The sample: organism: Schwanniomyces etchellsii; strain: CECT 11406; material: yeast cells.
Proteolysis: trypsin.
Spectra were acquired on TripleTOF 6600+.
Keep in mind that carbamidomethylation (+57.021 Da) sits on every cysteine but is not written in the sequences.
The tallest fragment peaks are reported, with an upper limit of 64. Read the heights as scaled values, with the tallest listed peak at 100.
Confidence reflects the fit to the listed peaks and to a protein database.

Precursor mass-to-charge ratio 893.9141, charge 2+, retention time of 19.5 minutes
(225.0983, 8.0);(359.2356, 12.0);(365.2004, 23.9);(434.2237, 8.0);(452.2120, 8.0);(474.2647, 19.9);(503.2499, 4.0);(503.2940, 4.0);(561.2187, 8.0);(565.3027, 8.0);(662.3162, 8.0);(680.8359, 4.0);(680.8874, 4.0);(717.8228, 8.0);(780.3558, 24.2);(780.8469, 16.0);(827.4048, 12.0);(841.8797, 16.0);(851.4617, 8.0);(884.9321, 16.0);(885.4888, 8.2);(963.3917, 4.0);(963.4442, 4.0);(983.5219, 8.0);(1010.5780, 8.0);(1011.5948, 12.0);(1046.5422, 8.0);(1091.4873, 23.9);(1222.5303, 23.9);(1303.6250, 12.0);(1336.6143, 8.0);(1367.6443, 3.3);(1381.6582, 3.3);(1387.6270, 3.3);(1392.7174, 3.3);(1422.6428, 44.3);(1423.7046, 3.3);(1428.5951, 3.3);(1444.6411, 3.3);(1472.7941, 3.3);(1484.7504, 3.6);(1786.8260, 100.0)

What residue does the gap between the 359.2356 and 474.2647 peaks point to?
The peaks are 115.0291 apart, matching aspartate (D) with residue mass 115.0269.

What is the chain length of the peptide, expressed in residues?
15 residues.

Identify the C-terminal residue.
It is arginine (R).

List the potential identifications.
* NLHSLMMENQDDLAR [near certain]

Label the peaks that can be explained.
ion	m/z
p	1786.8260
y12	1422.6428
y13++	780.3558
b3	365.2004
y9	1091.4873
y10	1222.5303
y4	474.2647
y3	359.2356
b7	827.4048
b4-H2O	434.2237
b5	565.3027
b12	1428.5951

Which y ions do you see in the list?
y3, y4, y9, y10, y12 and y13.

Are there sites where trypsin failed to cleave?
Zero missed sites.

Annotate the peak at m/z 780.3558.
mz=780.3558; ion=y13++; description=the last 13 residues (HSLMMENQDDLAR), charge 2+

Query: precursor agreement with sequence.
Calculated m/z 893.9142 implies an error of -0.1 ppm.